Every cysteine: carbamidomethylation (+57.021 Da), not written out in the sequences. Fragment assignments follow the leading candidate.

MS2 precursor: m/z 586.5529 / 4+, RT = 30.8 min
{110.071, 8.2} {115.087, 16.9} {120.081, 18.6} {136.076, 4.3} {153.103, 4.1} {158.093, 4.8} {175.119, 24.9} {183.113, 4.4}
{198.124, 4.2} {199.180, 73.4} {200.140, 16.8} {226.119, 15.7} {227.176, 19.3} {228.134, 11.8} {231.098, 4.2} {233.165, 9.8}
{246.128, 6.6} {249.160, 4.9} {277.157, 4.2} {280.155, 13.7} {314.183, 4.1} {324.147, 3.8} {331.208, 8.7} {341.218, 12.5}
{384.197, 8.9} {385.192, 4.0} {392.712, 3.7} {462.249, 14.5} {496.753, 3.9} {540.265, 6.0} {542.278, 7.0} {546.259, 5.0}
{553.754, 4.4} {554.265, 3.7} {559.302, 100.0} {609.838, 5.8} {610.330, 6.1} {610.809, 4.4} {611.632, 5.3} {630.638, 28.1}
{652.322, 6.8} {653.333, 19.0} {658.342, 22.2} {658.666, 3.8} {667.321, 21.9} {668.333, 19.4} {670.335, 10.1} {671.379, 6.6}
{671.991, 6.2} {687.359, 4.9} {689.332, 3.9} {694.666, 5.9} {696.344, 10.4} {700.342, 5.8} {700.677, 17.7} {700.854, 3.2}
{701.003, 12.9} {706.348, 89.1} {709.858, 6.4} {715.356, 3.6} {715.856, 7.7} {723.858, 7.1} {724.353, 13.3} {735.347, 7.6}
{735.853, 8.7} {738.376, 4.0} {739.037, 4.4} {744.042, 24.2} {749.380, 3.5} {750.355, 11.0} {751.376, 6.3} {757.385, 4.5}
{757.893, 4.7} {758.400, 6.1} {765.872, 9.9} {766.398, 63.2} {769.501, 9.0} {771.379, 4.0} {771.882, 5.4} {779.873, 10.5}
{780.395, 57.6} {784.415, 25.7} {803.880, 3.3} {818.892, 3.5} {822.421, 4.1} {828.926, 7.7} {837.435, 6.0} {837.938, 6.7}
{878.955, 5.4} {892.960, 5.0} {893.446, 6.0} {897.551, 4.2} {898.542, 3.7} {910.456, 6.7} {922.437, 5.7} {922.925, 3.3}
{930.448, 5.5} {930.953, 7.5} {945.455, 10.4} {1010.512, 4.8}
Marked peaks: 175.119 = y1, 331.208 = y3, 462.249 = y4, 559.302 = y5, 280.155 = y5^2+, 687.359 = y6, 784.415 = y7, 392.712 = y7^2+, 750.355 = y14^2+, 546.259 = y15^3+, 611.632 = y17^3+, 945.455 = y18^2+, 630.638 = y18^3+, 668.333 = y19^3+, 706.348 = y20^3+, 744.042 = y21^3+, 227.176 = b2, 341.218 = b3, 780.395 = b15^2+, 828.926 = b16^2+, 892.960 = b17^2+, 158.093 = y1-17, 314.183 = y3-17, 542.278 = y5-17, 670.335 = y6-17, 384.197 = y7-17^2+, 771.882 = b15-17^2+, 199.180 = a2, 198.124 = int PQ-28, 200.140 = int IN-28, 226.119 = int PQ, 228.134 = int IN, 385.192 = int PMGV, 110.071 = imm. H
Candidate sequences:
  IINLGPVHPGPLSPEPQPMGVR, carrying a calcium ion in place of two protons (+37.947 Da) at an undetermined site | 90%
From protein: Type 1 phosphatidylinositol 4,5-bisphosphate 4-phosphatase (PIP4P1, Q86T03)

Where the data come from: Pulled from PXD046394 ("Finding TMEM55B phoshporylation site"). Derived from Homo sapiens. Sample details: strain: U2OS; material: cells; genotype: TMEM55B wild type-GFP expression (adenovirus); extract: GFP pull-down, gel band, chymotrypsin digest. Fragmentation by HCD; spectra measured on Orbitrap Fusion Lumos.